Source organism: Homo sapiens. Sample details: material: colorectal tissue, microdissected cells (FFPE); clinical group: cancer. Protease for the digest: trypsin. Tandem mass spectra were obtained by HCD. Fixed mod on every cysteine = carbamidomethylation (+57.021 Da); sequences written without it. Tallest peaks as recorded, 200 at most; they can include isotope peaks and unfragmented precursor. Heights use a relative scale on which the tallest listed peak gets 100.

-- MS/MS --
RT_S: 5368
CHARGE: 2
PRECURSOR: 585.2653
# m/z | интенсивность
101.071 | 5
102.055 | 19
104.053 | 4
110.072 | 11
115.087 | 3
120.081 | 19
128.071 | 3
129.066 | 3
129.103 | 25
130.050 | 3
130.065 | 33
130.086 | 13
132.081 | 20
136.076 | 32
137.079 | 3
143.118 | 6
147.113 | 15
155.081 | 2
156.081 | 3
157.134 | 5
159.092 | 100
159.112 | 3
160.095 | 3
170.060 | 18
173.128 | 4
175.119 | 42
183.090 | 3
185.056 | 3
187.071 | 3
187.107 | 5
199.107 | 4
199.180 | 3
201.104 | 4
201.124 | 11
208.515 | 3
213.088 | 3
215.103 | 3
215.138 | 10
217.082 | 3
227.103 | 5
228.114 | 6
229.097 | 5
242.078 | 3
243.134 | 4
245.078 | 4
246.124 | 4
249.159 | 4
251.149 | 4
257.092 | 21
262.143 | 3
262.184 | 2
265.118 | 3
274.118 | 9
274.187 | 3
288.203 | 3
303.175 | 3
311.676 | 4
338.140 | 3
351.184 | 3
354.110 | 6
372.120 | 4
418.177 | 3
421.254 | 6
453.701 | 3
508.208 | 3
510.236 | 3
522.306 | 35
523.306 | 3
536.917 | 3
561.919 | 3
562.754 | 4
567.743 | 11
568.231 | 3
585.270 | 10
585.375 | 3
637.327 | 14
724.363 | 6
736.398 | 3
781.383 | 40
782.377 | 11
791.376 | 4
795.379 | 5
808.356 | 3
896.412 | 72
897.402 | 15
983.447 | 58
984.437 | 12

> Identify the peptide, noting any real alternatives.
WSDGSDTFVR, firm, 99%

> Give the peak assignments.
120.081 → imm. F
159.092 → imm. W
160.095 → imm. W 13C
175.119 → y(1)
217.082 → internal DT
246.124 → a(2)
274.118 → b(2)
274.187 → y(2)
421.254 → y(3)
522.306 → y(4)
523.306 → y(4) 13C
637.327 → y(5)
724.363 → y(6)
781.383 → y(7)
896.412 → y(8)
983.447 → y(9)

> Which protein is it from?
NADPH oxidase organizer 1 (NOXO1, Q8NFA2), residues 30 to 39.

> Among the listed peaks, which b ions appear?
b2.

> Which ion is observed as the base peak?
The ion at m/z 159.092 is imm. W, corresponding to the immonium ion of tryptophan.

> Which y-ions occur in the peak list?
y1, y2, y3, y4, y5, y6, y7, y8 and y9.